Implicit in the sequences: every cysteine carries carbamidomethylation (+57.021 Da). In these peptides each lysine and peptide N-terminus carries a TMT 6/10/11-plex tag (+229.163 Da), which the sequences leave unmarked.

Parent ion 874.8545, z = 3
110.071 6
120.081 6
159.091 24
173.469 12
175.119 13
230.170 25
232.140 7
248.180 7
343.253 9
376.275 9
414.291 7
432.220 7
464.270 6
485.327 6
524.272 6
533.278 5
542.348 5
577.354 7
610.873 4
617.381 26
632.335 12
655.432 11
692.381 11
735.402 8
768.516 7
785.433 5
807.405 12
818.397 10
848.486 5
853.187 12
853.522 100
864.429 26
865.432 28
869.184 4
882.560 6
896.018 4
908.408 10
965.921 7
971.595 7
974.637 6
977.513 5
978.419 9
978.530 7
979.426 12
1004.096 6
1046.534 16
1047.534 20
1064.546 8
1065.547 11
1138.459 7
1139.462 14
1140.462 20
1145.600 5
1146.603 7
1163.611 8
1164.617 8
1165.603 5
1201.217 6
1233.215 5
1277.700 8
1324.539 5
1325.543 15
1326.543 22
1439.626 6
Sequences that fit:
  LAAGILGGLETIYM[Oxidation]KPGSK - high, 90%
Theoretical neutral mass: 2621.5435 Da | Precursor error: -0.7 ppm | Matched intensity: 31% | Cleavages seen: 10 of 18
Ions assigned:
376.28	y1
617.38	y4
974.64	y5
343.25	b1
414.29	b2
485.33	b3
542.35	b4
655.43	b5
768.52	b6
882.56	b8
853.52	precursor-CH4SO^3
869.18	precursor-NH3^3
230.17	cleaved tag

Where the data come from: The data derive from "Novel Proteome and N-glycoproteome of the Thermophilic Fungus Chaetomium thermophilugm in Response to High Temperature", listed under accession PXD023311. The biological material was derived from Thermochaetoides thermophila. Protein cleavage by trypsin. Note that the data were acquired on Q Exactive Plus with HCD fragmentation.